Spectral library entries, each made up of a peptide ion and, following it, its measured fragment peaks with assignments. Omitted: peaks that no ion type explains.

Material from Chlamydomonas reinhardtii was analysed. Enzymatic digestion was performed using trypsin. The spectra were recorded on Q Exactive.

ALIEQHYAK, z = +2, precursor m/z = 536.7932
84.081 <4> = immonium K-17, 86.097 <100> = immonium L/I, 101.071 <2> = immonium Q, 110.072 <5> = immonium H, 129.102 <6> = y1-18, 130.086 <6> = y1-17
147.113 <10> = y1, 157.134 <64> = a2, 185.129 <31> = b2, 199.181 <7> = int LI-28, 200.139 <1> = y2-18, 215.139 <3> = int IE-28
218.151 <5> = y2, 227.176 <3> = int LI, 243.134 <4> = int IE, 266.123 <2> = int QH, 298.213 <3> = b3, 301.130 <4> = int HY
377.157 <2> = int EQH-18, 381.212 <5> = y3, 395.167 <3> = int EQH, 429.188 <2> = int QHY, 444.732 <1> = y7(2+), 508.252 <3> = int IEQH
518.273 <5> = y4, 558.230 <3> = int EQHY, 646.331 <5> = y5, 757.365 <3> = y6-18, 775.372 <13> = y6, 888.459 <9> = y7
Chance of being right: 99%

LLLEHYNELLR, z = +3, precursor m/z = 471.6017
110.072 <64> = immonium H, 175.119 <25> = y1, 199.181 <100> = a2, 227.176 <31> = b2, 593.813 <25> = y9(2+), 644.375 <40> = y5
807.430 <61> = y6, 944.499 <45> = y7
Chance of being right: 99%

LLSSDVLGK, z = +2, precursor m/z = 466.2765
72.082 <1> = immonium V, 84.081 <1> = immonium K-17, 86.097 <100> = immonium L/I, 129.102 <3> = y1-18, 147.113 <3> = y1, 186.124 <2> = y2-18
199.180 <50> = a2, 201.123 <1> = int LS, 204.134 <9> = y2, 227.175 <13> = b2, 272.087 <2> = int SSD-18, 290.098 <6> = int SSD
317.218 <12> = y3, 389.166 <8> = int SSDV, 416.288 <4> = y4, 531.315 <1> = y5, 618.344 <2> = y6, 705.377 <14> = y7
818.459 <1> = y8
Chance of being right: 99%

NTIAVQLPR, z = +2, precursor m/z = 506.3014
70.066 <13> = immonium P, 72.082 <8> = immonium V, 74.061 <12> = immonium T, 84.045 <8> = immonium Q-17, 86.097 <100> = immonium L/I, 87.056 <16> = a1
101.071 <7> = immonium Q, 188.103 <48> = a2, 198.088 <37> = b2-18, 216.098 <67> = b2, 255.145 <9> = y2-17, 272.172 <14> = y2
301.189 <5> = a3, 311.171 <22> = b3-18, 329.182 <14> = b3, 385.258 <6> = y3, 400.217 <7> = b4, 513.317 <24> = y4
612.382 <34> = y5, 683.421 <78> = y6, 796.502 <27> = y7
Chance of being right: 99%